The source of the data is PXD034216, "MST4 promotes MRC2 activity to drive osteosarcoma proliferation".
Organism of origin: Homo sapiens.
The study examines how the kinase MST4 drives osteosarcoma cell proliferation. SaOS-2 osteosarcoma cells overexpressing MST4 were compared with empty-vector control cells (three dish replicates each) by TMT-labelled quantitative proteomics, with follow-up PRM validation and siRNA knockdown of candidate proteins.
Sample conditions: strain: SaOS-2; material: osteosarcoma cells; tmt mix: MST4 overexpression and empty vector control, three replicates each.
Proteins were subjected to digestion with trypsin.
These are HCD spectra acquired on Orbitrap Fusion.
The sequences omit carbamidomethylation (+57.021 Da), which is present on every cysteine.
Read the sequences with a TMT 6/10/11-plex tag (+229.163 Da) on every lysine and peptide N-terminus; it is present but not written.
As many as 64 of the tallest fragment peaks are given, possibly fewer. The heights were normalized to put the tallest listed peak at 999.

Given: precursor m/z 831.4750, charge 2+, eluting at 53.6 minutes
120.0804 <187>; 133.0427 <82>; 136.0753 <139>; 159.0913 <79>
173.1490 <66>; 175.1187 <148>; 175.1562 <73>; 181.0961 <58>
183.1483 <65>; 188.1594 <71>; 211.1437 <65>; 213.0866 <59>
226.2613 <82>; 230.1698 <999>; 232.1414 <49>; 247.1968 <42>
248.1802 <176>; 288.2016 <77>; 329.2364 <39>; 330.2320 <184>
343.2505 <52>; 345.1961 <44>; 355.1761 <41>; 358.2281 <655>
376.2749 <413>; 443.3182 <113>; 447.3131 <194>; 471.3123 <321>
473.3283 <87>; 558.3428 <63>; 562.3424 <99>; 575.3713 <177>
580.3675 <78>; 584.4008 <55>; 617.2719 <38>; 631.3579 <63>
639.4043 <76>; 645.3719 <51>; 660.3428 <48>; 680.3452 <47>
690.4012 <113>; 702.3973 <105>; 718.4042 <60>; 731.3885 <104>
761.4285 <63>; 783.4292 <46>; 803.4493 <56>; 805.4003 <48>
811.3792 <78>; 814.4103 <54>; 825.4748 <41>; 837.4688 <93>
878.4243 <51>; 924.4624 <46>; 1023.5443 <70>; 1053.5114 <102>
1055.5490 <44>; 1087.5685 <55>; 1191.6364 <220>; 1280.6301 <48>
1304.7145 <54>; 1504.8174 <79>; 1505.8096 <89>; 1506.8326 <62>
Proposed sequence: QLPAWFDQAK
Reliability: confident
Monoisotopic mass: 1660.9343 Da
Precursor mass error: +0.7 ppm
Backbone bonds with an ion: 8 of 9
Source protein: Plasma alpha-L-fucosidase (FUCA2, Q9BTY2)
Residues the ladder does not order: P3-A4
Peak assignments:
| m/z | ion |
|---|---|
| 120.0804 | immonium F |
| 159.0913 | immonium W |
| 183.1483 | int. LP-CO |
| 211.1437 | int. LP |
| 230.1698 | tag ion |
| 330.2320 | a1+ |
| 355.1761 | int. PAW |
| 358.2281 | b1+ |
| 376.2749 | y1+ |
| 443.3182 | a2+ |
| 447.3131 | y2+ |
| 471.3123 | b2+ |
| 558.3428 | y3-NH3+ |
| 575.3713 | y3+ |
| 617.2719 | int. PAWFD |
| 639.4043 | b4+ |
| 690.4012 | y4+ |
| 825.4748 | b5+ |
| 837.4688 | y5+ |
| 1023.5443 | y6+ |
| 1087.5685 | b7+ |
| 1191.6364 | y8+ |
| 1304.7145 | y9+ |